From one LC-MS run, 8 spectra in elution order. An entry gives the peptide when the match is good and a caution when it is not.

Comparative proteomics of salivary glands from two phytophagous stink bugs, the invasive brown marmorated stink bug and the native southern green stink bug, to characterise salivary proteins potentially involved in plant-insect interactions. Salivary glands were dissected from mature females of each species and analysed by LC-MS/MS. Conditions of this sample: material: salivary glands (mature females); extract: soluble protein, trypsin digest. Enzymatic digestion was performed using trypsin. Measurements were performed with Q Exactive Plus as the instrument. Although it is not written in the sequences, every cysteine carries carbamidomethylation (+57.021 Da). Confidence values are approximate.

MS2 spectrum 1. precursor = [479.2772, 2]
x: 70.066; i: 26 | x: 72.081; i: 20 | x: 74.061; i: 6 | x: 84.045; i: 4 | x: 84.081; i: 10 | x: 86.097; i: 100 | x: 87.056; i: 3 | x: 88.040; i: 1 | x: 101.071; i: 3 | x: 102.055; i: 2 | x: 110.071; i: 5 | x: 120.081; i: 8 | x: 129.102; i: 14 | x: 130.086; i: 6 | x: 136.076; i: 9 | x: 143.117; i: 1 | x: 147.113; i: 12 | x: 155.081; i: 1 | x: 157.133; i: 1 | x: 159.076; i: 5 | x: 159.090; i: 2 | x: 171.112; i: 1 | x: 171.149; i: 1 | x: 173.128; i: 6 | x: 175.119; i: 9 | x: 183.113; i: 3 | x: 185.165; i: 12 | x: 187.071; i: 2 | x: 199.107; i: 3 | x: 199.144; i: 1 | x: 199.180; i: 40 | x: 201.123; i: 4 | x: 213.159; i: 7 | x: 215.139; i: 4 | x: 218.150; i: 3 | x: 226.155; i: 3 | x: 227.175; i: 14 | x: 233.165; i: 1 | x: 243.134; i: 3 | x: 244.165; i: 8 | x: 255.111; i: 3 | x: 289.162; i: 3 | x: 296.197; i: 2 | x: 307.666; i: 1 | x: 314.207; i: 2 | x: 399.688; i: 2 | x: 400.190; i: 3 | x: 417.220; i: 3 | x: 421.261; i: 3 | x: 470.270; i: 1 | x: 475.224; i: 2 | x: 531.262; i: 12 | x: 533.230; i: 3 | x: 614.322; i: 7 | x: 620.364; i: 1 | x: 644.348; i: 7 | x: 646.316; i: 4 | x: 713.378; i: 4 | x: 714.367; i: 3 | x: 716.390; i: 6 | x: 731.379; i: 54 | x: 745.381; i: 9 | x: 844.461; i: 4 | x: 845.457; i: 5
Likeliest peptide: LLSLNNQR
P(correct): 0.90
Molecular formula: C40H72N14O13
Bonds covered: 6 of 7
Measured neutral mass: 956.540 Da
Interpreted peaks:
84.045: imm(Q-NH3)
86.097: imm(L/I)
87.056: imm(N)
101.071: imm(Q)
173.128: internal LS-CO
175.119: y1
183.113: internal LS-H2O
199.180: a2
201.123: internal LS
227.175: b2
296.197: b3-H2O
314.207: b3
400.190: y3-NH3
417.220: y3
470.270: parent-H2O++
531.262: y4
644.348: y5
731.379: y6
844.461: y7
845.457: y7 iso1

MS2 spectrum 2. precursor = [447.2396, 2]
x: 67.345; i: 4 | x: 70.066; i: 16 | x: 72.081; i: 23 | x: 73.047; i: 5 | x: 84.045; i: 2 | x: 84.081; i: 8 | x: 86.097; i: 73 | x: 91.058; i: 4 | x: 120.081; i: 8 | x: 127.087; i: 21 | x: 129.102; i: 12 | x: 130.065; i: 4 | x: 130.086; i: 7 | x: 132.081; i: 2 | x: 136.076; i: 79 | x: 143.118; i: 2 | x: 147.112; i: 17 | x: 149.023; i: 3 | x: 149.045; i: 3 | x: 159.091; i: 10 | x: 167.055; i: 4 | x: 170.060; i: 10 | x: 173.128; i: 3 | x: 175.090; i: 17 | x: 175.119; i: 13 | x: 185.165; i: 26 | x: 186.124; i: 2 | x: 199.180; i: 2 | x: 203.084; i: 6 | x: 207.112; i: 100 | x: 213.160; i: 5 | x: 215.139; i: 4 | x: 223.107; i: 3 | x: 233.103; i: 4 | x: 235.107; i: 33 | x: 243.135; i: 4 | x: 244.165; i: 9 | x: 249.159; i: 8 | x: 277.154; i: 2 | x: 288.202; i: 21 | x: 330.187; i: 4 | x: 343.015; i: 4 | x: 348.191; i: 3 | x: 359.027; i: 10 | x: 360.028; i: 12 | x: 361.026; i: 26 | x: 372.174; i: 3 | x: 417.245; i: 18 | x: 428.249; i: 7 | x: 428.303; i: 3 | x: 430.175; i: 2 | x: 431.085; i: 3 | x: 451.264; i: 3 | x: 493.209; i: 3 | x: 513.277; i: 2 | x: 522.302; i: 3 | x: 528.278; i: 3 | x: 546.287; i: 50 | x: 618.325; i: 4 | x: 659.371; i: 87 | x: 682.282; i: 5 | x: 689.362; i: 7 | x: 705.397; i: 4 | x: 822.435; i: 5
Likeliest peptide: AYLEELR
P(correct): 0.95
Molecular formula: C40H64N10O13
Bonds covered: 6 of 6
Measured neutral mass: 892.465 Da
Interpreted peaks:
84.045: imm(E-H2O)
86.097: imm(L/I)
136.076: imm(Y)
175.119: y1
207.112: a2
215.139: internal LE-CO
235.107: b2
243.135: internal LE
249.159: internal YL-CO
277.154: internal YL
288.202: y2
330.187: y5++
348.191: b3
372.174: internal LEE
417.245: y3
528.278: y4-H2O
546.287: y4
659.371: y5
822.435: y6

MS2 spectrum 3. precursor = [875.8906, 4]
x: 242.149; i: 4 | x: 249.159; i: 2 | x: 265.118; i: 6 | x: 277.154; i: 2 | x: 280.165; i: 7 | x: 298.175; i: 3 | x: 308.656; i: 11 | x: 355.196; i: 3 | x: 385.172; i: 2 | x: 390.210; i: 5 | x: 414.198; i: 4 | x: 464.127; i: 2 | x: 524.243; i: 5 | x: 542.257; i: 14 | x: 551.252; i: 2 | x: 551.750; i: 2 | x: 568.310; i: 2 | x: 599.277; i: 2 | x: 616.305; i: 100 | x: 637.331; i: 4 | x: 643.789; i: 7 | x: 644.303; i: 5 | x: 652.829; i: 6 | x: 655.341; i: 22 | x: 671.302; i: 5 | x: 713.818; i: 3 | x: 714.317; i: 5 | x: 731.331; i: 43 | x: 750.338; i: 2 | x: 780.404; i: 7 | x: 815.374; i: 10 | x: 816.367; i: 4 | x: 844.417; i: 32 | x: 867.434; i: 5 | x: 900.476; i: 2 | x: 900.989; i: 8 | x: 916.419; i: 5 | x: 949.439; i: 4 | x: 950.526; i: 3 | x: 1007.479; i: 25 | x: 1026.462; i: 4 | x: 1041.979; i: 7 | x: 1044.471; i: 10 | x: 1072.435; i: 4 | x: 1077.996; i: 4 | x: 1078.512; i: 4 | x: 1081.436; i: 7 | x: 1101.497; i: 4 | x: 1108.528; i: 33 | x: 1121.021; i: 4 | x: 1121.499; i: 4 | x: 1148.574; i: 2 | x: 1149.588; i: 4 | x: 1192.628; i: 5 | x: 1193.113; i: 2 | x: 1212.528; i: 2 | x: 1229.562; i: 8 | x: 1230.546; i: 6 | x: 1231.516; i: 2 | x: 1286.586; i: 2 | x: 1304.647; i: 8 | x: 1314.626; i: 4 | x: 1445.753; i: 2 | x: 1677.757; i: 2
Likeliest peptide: unknown
Measured neutral mass: 3499.533 Da

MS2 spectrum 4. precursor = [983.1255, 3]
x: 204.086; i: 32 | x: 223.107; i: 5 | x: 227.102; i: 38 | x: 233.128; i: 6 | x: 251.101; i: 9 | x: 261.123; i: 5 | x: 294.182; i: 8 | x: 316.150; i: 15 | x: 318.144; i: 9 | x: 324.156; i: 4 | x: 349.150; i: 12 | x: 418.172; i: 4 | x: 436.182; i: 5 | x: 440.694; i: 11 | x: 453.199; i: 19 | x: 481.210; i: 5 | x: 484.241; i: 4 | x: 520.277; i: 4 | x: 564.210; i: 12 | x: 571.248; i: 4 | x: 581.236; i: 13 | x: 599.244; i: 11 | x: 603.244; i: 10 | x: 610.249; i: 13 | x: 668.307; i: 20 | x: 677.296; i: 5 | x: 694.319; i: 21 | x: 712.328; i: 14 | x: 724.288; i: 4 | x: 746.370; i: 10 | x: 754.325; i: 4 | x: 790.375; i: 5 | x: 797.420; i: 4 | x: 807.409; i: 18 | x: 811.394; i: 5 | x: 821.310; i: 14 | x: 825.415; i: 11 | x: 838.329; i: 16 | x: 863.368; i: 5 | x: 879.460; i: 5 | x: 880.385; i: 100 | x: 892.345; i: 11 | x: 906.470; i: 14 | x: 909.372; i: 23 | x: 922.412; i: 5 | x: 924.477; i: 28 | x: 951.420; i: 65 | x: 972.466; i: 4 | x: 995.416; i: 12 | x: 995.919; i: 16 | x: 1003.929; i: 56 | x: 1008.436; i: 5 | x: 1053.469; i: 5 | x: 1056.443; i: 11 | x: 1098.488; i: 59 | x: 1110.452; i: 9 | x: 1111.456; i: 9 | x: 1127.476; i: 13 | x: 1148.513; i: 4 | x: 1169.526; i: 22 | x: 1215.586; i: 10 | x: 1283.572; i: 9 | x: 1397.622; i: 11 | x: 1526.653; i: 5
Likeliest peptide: no reliable match
Measured neutral mass: 2946.355 Da

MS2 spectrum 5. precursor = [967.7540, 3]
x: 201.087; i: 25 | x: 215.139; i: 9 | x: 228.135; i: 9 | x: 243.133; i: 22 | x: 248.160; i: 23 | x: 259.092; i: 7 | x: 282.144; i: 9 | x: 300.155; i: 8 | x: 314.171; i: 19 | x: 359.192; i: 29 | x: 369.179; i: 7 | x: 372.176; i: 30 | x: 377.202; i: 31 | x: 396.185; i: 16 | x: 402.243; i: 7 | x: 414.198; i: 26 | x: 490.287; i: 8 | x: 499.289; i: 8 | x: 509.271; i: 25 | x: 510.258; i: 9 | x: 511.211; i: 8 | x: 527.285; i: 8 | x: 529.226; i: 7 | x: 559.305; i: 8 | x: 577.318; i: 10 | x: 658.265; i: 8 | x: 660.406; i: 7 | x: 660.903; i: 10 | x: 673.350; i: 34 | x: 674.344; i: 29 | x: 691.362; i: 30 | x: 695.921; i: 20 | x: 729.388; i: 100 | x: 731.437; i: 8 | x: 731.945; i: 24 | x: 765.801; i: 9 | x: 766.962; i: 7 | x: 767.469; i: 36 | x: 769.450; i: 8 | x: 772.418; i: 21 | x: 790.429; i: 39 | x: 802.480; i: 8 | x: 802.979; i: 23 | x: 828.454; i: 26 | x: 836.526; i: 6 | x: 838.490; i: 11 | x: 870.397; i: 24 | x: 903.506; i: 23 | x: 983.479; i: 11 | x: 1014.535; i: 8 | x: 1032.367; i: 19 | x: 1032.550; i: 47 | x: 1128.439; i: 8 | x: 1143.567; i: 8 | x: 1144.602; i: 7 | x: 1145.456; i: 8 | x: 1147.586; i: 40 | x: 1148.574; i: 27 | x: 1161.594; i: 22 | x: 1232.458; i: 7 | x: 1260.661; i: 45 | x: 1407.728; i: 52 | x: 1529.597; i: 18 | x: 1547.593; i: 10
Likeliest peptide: not identified
Measured neutral mass: 2900.240 Da

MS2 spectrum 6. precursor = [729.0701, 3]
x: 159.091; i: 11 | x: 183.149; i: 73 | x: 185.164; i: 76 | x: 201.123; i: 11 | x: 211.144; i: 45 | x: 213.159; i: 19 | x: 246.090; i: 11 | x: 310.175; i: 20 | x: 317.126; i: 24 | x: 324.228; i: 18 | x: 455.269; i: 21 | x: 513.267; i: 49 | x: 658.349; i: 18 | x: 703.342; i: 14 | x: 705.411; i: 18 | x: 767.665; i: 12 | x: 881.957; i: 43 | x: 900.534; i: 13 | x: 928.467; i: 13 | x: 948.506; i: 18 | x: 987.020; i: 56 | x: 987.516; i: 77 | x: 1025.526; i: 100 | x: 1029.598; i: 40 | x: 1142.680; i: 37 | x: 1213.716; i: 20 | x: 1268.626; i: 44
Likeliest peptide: VLPLLMIHGWPGSVVEFYK
P(correct): 0.90
Molecular formula: C107H161N23O24S
Bonds covered: 7 of 18
Measured neutral mass: 2184.188 Da
Interpreted peaks:
159.091: imm(W)
183.149: internal LP-CO
185.164: a2
211.144: internal LP
213.159: b2
310.175: y2
324.228: internal LPL
455.269: internal PLLM
513.267: y9++
658.349: y17+++
703.342: y12++
705.411: internal PLLMIH
881.957: y15++
928.467: y8
987.020: y17++
987.516: y17++ iso1
1025.526: y9
1268.626: y11

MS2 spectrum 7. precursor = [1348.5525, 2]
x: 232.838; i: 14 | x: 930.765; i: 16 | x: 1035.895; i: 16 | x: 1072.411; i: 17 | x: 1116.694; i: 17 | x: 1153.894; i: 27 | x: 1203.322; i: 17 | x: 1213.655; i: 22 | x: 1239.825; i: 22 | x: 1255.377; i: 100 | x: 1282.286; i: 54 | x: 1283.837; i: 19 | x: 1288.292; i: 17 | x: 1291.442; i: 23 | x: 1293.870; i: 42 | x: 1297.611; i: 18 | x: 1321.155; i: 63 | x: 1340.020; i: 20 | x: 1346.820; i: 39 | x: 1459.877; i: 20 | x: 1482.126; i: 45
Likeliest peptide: no reliable match
Measured neutral mass: 2695.090 Da

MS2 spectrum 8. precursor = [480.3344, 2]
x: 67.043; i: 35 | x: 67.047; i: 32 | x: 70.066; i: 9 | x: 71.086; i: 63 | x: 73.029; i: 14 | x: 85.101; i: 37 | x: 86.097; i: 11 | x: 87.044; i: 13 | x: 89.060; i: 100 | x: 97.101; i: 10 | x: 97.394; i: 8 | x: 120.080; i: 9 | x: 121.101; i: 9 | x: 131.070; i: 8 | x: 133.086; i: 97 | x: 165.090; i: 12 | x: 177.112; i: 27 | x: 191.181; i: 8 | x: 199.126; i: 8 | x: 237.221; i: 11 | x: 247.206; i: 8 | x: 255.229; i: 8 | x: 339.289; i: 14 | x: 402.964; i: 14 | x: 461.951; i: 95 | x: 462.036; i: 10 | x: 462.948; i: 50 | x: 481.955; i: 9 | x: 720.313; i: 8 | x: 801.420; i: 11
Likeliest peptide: unidentified
Measured neutral mass: 958.654 Da